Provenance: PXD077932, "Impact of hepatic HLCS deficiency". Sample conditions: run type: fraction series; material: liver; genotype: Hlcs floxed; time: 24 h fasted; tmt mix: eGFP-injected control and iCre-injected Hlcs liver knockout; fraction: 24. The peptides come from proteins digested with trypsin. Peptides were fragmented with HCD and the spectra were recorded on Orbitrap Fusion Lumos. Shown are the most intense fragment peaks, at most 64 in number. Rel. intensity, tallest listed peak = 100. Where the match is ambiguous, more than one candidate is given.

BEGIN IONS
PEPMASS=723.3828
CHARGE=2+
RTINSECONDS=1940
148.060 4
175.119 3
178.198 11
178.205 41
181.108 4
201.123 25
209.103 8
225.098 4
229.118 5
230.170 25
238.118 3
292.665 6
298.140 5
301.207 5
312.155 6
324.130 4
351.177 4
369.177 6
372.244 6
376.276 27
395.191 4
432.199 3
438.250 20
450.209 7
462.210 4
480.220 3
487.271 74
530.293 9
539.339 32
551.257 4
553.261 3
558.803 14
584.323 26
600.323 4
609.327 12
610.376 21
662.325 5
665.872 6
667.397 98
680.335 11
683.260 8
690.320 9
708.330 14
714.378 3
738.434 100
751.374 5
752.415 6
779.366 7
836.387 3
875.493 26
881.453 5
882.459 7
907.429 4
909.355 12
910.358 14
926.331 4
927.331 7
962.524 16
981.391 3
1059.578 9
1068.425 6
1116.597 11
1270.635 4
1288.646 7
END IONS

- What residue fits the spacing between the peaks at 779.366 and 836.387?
  The separation is 57.021, consistent with glycine (G) at residue mass 57.021.

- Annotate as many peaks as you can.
  376.276 y1 +K(+229.16)
539.339 y2 +Y
610.376 y3 +A
667.397 y4 +G
738.434 y5 +A
875.493 y6 +H
438.250 y6++
962.524 y7 +S
1059.578 y8 +P
530.293 y8++
1116.597 y9 +G
558.803 y9++
609.327 y10++ +T
665.872 y11++ +L
229.118 b2 +DL
708.330 b7
779.366 b8 +A
836.387 b9 +G
907.429 b10 +A
600.323 y10-H2O++
312.155 b3-H2O
369.177 b4-H2O
553.261 b6-H2O
690.320 b7-H2O
201.123 a2
680.335 a7
751.374 a8
714.378 precursor-H2O++
181.108 int HA-CO
209.103 int HA
225.098 int SH
450.209 int PSHAG
230.170 tag ion

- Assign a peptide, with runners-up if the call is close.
  1. DLTGPSHAGAYK(+229.16) - confident, 99%

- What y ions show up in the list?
  y1, y2, y3, y4, y5, y6, y7, y8, y9, y10 and y11.

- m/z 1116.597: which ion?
  m/z 1116.597 corresponds to y9, i.e. the last 9 residues (GPSHAGAYK), charge 1+.

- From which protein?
  D-glutamate cyclase, mitochondrial (Dglucy, Q8BH86), residues 138 to 149.

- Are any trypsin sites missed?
  No.